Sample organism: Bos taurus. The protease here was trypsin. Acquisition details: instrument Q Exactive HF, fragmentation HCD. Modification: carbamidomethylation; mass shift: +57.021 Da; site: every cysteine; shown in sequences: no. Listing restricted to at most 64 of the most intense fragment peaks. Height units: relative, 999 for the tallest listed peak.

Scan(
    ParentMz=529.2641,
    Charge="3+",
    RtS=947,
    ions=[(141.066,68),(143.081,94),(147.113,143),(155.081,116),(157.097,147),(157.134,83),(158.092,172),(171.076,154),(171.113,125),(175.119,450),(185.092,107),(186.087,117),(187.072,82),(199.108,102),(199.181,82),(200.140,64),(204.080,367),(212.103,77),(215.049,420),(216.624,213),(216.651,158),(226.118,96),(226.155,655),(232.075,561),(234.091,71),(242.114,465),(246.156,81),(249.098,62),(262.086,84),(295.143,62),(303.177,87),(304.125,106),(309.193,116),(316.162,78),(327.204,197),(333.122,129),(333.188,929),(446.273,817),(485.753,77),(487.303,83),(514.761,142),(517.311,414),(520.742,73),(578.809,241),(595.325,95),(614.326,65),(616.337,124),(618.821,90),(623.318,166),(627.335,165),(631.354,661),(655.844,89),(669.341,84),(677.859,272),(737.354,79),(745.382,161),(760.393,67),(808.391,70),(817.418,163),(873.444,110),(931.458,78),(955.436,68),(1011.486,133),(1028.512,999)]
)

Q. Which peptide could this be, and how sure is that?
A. ACTPKPNGENAISAR
Probability: 0.99
Lower-ranked matches: none

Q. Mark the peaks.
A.
175.119 y1+
246.156 y2+
333.188 y3+
446.273 y4+
517.311 y5+
631.354 y6+
760.393 y7+
817.418 y8+
931.458 y9+
1028.512 y10+
514.761 y10++
578.809 y11++
627.335 y12++
677.859 y13++
232.075 b2+
333.122 b3+
955.436 b9+
158.092 y1-NH3+
316.162 y3-NH3+
614.326 y6-NH3+
1011.486 y10-NH3+
618.821 y12-NH3++
669.341 y13-NH3++
204.080 a2+
171.113 int TP-CO
186.087 int NA
187.072 int GE
199.108 int TP
212.103 int PN
226.155 int PK
234.091 int CT-CO
262.086 int CT
309.193 int TPK-H2O
327.204 int TPK
623.318 int PKPNGE